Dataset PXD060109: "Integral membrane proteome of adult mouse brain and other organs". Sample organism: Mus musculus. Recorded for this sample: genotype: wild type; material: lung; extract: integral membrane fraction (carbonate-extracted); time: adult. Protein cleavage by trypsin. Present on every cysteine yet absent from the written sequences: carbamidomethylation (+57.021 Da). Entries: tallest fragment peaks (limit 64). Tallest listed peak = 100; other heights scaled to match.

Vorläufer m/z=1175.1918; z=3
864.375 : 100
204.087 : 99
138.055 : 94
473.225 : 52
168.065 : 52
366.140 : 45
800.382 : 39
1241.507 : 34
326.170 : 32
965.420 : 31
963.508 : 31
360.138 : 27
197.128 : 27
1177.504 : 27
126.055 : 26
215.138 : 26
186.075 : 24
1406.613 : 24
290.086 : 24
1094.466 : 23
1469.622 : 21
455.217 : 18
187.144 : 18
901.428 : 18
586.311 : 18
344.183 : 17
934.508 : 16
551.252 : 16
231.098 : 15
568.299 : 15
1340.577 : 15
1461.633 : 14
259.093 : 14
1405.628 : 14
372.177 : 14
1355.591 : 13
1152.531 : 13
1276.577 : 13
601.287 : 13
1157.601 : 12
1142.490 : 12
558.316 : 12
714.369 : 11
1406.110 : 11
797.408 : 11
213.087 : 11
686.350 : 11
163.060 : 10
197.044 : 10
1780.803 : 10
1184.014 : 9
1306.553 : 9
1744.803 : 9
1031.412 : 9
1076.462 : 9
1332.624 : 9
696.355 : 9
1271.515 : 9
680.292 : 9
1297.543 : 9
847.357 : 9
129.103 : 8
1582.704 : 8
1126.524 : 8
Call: LTEELQTVENGYHDNPTLEVM[Oxidation]ETPSEM[Oxidation]QEK
Estimated probability: 99%
Molecular formula: C147H231N37O59S2
Explained intensity: 53%
Backbone bonds with an ion: 16 of 29
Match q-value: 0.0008
Source protein: Podocalyxin (Podxl, Q9R0M4)
Organism: Mus musculus
Precursor neutral mass: 3522.554 Da
Order taken from the database: L1-T2, T7-N10, G11-N15, P16-T17, P24-S25, M27-K30
Annotated peaks:
mz,ion
129.103,y1-H2O+
187.144,a2+
197.128,b2-H2O+
213.087,internal-TE-H2O
215.138,b2+
231.098,internal-TE
259.093,internal-EE
326.170,b3-H2O+
344.183,b3+
372.177,internal-EEL
455.217,b4-H2O+
473.225,b4+
551.252,y4+
558.316,a5+
568.299,b5-H2O+
586.311,b5+
680.292,y5+
696.355,b6-H2O+
714.369,b6+
797.408,b7-H2O+
800.382,y7-CH4SO+
847.357,y7-NH3+
864.375,y7+
901.428,y8-CH4SO+
965.420,y8+
1076.462,y9-H2O+
1094.466,y9+
1177.504,y10-CH4SO+
1184.014,y20++
1241.507,y10+
1276.577,y11-CH4SO+
1340.577,y11+
1405.628,y24++
1469.622,y12+
1582.704,y13+
1780.803,y15+